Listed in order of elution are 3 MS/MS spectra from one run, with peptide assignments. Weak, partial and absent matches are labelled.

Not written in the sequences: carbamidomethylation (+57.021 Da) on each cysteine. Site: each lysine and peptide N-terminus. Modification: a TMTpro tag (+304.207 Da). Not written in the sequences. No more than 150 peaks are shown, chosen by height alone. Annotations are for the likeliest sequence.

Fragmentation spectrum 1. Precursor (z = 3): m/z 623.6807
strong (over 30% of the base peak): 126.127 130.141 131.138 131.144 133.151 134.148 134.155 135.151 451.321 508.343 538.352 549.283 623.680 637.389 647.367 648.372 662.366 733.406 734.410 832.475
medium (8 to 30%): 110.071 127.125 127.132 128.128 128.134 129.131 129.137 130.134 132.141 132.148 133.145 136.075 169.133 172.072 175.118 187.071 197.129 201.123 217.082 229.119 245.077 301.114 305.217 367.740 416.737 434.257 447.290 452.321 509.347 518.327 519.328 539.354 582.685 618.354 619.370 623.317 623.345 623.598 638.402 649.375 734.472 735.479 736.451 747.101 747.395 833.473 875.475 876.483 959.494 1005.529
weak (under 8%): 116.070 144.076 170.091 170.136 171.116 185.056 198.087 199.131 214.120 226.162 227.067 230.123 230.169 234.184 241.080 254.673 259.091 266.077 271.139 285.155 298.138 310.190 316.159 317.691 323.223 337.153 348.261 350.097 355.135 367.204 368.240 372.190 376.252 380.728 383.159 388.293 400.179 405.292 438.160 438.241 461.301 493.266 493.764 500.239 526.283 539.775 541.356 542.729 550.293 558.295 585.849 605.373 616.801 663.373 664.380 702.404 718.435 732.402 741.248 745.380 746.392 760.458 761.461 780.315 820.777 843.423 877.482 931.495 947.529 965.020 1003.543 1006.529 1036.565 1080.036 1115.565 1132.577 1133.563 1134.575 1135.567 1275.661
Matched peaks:
y1 +K 451.32
y1 2+ 226.16
y2 +G 508.34
y2 2+ 254.67
y3 +E 637.39
y4 +V 736.45
y7 +NGE 1036.57
b1 +E 434.26
b2 +D 549.28
b3 +I 662.37
b4 +A 733.41
b5 +V 832.48
b7 +NG 1003.54
b8 +E 1132.58
y3-H2O 619.37
y3-H2O 2+ 310.19
y4-H2O 718.44
b8-NH3 1115.57
parent 3+ 623.35
internal-VNG 271.14
internal-AVN 285.16
internal-NGE 301.11
internal-VNGE 400.18
cleaved tag 305.22
reporter 126.13
reporter 127.13
reporter 127.13
reporter 128.13
reporter 128.13
reporter 129.13
reporter 129.14
reporter 130.13
reporter 130.14
reporter 131.14
reporter 131.14
reporter 132.14
reporter 132.15
reporter 133.15
reporter 133.15
reporter 134.15
reporter 134.16
reporter 135.15
y1 13C 452.32
y2 13C 509.35
parent 3+ 13C 623.68
b3 13C 663.37
b3 13C2 664.38
b4 13C 734.41
b5 13C 833.47
Peptide: EDIAVNGEVEGK with an M+1 precursor (99%)
Formula: C68[13C]14H136N16[15N]4O28 | From protein: Neurofilament medium polypeptide (NEFM, P07197)

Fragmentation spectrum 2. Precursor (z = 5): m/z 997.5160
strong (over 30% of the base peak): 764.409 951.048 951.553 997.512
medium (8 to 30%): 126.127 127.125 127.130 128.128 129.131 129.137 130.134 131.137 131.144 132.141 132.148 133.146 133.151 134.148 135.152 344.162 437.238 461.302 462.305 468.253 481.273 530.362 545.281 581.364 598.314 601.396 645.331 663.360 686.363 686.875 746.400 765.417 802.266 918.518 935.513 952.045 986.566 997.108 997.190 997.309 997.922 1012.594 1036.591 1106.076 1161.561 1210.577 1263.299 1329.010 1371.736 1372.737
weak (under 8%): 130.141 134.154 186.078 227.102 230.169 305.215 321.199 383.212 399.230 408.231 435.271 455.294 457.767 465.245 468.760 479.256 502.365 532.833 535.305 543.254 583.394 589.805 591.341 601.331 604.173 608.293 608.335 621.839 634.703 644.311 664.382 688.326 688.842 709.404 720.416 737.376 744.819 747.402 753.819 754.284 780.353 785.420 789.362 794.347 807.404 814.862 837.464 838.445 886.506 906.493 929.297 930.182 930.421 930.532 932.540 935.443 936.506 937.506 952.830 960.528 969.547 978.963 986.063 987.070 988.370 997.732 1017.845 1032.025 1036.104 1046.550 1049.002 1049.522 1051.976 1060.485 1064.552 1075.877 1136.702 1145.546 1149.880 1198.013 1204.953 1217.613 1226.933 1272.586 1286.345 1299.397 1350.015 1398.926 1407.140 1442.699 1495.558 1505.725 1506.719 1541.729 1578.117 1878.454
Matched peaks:
y3 +EEK 709.40
y4 +E 838.45
y5 +P 935.51
y5 2+ 468.25
y6 +E 1064.55
y9 +PPI 1371.74
y9 2+ 686.36
y11 2+ +PK 951.05
y12 2+ +A 986.57
y13 2+ +V 1036.10
y22 3+ 1049.52
b2 +ET 535.31
b3 +Q 663.36
b4 +T 764.41
b6 +PV 960.53
b11 2+ 918.52
b21 2+ 1505.73
y6-H2O 1046.55
b4-H2O 746.40
b8-NH3 1161.56
b13-NH3 2+ 1032.03
a6 932.54
internal-PVM[Oxidation] 344.16
internal-PPIE 437.24
internal-APK 601.40
cleaved tag 305.22
reporter 126.13
reporter 127.13
reporter 127.13
reporter 128.13
reporter 129.13
reporter 129.14
reporter 130.13
reporter 130.14
reporter 131.14
reporter 131.14
reporter 132.14
reporter 132.15
reporter 133.15
reporter 133.15
reporter 134.15
reporter 134.15
reporter 135.15
b4-H2O 13C 747.40
b4 13C 765.42
y11 2+ 13C 951.55
y12 2+ 13C 987.07
y9 13C 1372.74
Peptide: ETQTPVM[Oxidation]AQPKEDEEEDDDVVAPKPPIEPEEEK with an M+2 precursor (85%)
Formula: C191[13C]28H350N42[15N]8O77S | From protein: Cytoplasmic dynein 1 intermediate chain 2 (DYNC1I2, Q13409)

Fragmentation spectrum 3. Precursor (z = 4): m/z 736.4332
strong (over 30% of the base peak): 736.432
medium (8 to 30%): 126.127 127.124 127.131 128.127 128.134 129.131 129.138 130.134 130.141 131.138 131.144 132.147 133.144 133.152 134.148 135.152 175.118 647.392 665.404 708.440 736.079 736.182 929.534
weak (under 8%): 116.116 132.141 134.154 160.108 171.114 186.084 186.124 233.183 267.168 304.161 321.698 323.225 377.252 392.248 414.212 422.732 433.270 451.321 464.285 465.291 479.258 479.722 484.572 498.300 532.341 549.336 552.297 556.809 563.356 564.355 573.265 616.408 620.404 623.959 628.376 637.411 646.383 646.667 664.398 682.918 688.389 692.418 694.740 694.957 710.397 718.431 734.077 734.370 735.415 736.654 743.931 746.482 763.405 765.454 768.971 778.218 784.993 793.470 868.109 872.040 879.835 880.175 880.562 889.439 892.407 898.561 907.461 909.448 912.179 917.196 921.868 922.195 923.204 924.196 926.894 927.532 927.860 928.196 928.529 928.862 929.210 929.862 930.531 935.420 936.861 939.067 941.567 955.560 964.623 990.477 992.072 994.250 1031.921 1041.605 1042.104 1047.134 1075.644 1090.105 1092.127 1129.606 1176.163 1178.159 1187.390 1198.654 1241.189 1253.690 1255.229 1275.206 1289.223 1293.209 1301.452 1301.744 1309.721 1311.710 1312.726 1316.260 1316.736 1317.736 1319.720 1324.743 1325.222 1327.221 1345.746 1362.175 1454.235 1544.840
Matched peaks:
y1 +R 175.12
y2 +E 304.16
y7 990.48
y10 2+ +QKK 992.07
y11 2+ +V 1041.61
y11 3+ 694.74
y12 2+ +T 1092.13
y15 2+ +VNI 1255.23
b1 +Q 433.27
b2 +V 532.34
b3 +N 646.38
b15 3+ 923.20
b3-H2O 628.38
b6-H2O 941.57
parent 4+ 736.18
reporter 126.13
reporter 127.12
reporter 127.13
reporter 128.13
reporter 128.13
reporter 129.13
reporter 129.14
reporter 130.13
reporter 130.14
reporter 131.14
reporter 131.14
reporter 132.14
reporter 132.15
reporter 133.14
reporter 133.15
reporter 134.15
reporter 134.15
reporter 135.15
b3 13C 647.39
parent 4+ 13C 736.43
y11 2+ 13C 1042.10
Peptide: QVNITVQKKVSQWWER with an M+1 precursor (75%)

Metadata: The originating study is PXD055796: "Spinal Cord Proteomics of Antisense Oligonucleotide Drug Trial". Sample species: Homo sapiens. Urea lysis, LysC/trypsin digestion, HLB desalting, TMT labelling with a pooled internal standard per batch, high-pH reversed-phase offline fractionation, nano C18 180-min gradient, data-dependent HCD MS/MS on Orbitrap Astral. Conditions of this sample: run type: fraction series; material: spinal cord tissue; extract: high-pH reversed-phase peptide fraction; fraction: 43. Enzyme: trypsin. Precursors were fragmented using HCD; instrument: Orbitrap Astral.